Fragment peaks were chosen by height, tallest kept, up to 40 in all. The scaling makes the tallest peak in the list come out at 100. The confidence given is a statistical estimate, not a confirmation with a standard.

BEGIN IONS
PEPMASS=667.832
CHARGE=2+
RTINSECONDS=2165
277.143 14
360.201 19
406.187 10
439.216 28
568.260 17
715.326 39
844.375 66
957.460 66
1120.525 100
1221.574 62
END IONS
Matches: {"ITYLEFEYEK": "50%", "ITYIEFEYEK": "50%"}
Leucine and isoleucine cannot be told apart here.
Fragment matches for the first candidate: y3 at 439.22, y4 at 568.26, y5 at 715.33, y6 at 844.38, y7 at 957.46, y8 at 1120.53, y9 at 1221.57

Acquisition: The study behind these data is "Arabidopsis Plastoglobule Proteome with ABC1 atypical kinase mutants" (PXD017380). Source organism: Arabidopsis thaliana. Experimental condition: strain: Col-0; time: 2.5 weeks growth; medium: soil, 16 hour photoperiod. Cleaved with trypsin. The experiment used Q Exactive as its mass spectrometer.